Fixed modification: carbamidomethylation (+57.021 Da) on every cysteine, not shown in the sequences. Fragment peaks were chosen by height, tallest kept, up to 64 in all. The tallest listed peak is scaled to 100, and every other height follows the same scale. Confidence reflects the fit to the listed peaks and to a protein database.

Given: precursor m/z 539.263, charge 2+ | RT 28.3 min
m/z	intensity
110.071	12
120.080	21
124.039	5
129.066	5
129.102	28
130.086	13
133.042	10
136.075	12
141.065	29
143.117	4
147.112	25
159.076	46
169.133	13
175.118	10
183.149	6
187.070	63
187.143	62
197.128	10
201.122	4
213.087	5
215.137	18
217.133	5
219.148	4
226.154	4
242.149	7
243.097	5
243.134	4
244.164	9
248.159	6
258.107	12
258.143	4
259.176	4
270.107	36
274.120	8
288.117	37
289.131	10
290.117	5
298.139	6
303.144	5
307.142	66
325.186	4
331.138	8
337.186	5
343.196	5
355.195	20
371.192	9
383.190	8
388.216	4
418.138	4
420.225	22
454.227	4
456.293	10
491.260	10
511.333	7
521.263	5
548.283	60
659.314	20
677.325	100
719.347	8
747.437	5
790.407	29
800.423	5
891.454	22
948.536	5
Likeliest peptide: GETIEGALCK
Confidence: 0.99
Other possibilities: none
Share of listed intensity explained: 73%
Order not fixed by the main ion series: G1-E2
Fragment ions: 129.07: int. GA, 129.10: y1-H2O, 130.09: y1-NH3, 133.04: imm C(cam), 147.11: y1, 159.08: a2, 187.07: b2, 187.14: int. TI-CO, 197.13: int. TI-H2O, 215.14: int. TI, 242.15: int. GAL, 243.13: int. IE, 258.11: int. EGA, 270.11: b3-H2O, 274.12: int. LC, 288.12: b3, 289.13: y2-H2O, 290.12: y2-NH3, 307.14: y2, 371.19: int. IEGA, 383.19: b4-H2O, 420.23: y3, 491.26: y4, 548.28: y5, 659.31: y6-H2O, 677.33: y6, 790.41: y7, 891.45: y8

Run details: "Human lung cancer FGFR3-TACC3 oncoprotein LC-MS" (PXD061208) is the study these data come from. The sample is from Homo sapiens. Sample details: strain: A549; material: cell lysate immunoprecipitate; extract: anti-FLAG immunoprecipitation. Digest: trypsin. Fragmentation was carried out by HCD, with Orbitrap Exploris 480 as the instrument.